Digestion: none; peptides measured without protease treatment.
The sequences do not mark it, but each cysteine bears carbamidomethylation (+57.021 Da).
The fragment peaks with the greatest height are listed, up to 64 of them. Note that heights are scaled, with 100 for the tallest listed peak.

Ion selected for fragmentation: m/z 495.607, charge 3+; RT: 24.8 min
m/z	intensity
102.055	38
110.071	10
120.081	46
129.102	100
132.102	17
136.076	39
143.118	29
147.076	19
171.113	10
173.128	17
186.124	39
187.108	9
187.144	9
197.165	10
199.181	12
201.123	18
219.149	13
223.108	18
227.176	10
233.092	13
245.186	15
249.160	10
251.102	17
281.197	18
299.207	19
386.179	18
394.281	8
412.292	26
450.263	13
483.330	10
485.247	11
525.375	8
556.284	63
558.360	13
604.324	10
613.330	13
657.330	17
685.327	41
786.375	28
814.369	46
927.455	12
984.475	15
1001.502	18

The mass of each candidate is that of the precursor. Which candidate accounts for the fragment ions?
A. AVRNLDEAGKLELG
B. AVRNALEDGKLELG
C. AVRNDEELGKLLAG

C
Count the b and y ions that match: 1 for A, 1 for B and 9 for C.

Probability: 0.99
Peak annotations: imm(E) (102.055), a(2) (143.118), y(2) (147.076), b(2) (171.113), int(LGK) (299.207), int(RND) (386.179), int(LGKL) (412.292), int(VRND) (485.247), b(5) (556.284), y(6) (558.360), b(11)-H2O^2 (604.324), b(11)^2 (613.330), a(6) (657.330), b(6) (685.327), a(7) (786.375), b(7) (814.369), b(8) (927.455), b(9) (984.475)